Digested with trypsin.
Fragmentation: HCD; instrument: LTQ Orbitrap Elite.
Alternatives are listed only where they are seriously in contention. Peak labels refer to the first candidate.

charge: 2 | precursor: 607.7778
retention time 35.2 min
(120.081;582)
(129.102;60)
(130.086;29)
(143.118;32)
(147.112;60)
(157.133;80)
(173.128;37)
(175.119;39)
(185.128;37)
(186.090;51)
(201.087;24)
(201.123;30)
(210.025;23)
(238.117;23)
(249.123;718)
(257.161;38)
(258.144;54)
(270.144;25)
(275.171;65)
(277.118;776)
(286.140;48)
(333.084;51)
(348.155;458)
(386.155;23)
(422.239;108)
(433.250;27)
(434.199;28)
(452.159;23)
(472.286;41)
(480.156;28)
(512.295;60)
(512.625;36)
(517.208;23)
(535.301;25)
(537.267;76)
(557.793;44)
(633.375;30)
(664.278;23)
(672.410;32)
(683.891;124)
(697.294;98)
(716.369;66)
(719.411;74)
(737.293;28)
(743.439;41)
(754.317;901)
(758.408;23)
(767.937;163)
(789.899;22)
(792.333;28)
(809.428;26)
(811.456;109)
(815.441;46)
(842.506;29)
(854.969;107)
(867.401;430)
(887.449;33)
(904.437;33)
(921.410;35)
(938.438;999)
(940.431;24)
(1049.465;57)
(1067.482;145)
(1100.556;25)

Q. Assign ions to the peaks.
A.
* 938.44 = y8+
* 754.32 = y6+
* 277.12 = b2+
* 249.12 = a2+
* 120.08 = F immonium
* 348.16 = b3+
* 867.40 = y7+
* 1067.48 = y9+
* 422.24 = y3+
* 697.29 = y5+
* 157.13 = internal-AL-CO
* 537.27 = y4+
* 275.17 = y2+
* 129.10 = y1-H2O+
* 147.11 = y1+
* 1049.47 = y9-H2O+
* 258.14 = y2-NH3+
* 333.08 = internal-GC[Carbamidomethyl]D
* 257.16 = y2-H2O+
* 185.13 = internal-AL
* 921.41 = y8-NH3+
* 130.09 = y1-NH3+
* 737.29 = y6-NH3+
* 480.16 = internal-GC[Carbamidomethyl]DF
* 201.09 = internal-EA

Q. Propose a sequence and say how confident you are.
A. FEALGC[Carbamidomethyl]DFQK
Confidence: very strong

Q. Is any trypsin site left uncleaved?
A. Zero.

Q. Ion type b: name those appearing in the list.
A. b2 and b3.

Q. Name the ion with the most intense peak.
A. The peak at m/z 938.438 belongs to y8+, i.e. the last 8 residues (ALGCDFQK), charge 1+.